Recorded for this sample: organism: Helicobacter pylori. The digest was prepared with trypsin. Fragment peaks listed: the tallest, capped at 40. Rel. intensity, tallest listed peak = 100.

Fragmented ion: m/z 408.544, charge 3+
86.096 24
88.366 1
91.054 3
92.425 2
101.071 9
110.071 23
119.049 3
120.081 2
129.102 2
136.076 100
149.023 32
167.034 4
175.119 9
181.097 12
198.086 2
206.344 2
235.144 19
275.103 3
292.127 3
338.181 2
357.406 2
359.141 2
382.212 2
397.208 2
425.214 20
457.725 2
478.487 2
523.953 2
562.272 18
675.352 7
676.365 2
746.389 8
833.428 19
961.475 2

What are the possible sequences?
VYQSALHSYR (0.99)

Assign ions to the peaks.
86.096 (immonium L/I), 101.071 (immonium Q), 110.071 (immonium H), 136.076 (immonium Y), 175.119 (y1), 235.144 (a2), 292.127 (int(YQ)), 338.181 (y2), 425.214 (y3), 562.272 (y4), 675.352 (y5), 746.389 (y6), 833.428 (y7), 961.475 (y8)

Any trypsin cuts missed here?
None.